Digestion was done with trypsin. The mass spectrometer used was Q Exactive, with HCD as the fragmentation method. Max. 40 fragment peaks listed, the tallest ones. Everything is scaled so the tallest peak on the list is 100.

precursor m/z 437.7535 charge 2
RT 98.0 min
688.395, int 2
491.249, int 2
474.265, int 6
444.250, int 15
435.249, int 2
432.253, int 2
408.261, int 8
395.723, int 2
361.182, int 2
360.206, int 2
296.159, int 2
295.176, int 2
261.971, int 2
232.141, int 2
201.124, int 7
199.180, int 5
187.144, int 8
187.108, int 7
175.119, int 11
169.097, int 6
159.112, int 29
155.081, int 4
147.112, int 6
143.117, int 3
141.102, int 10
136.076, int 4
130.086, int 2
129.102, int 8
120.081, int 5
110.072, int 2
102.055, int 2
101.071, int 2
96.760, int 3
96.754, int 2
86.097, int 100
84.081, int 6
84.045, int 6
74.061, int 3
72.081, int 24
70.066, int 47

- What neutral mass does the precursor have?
  With 1.00728 as the proton mass, (m/z − 1.00728) × 2 = 873.492 Da.

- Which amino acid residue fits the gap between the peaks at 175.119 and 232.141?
  The match is glycine (G): gap 57.022, residue mass 57.021.

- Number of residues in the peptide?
  It has 8 residues.

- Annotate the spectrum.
  Imm-V at 72.08; Imm-T at 74.06; Imm-E-H2O at 84.05; Imm-L/I at 86.10; Imm-E at 102.06; a2 at 159.11; b2-H2O at 169.10; y1 at 175.12; b2 at 187.11; internal VT at 201.12; y2 at 232.14; y3 at 361.18; y4 at 474.27; y6 at 688.40

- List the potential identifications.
  SVTILEGR
Certainty: very strong, 98%
Runners-up: nothing close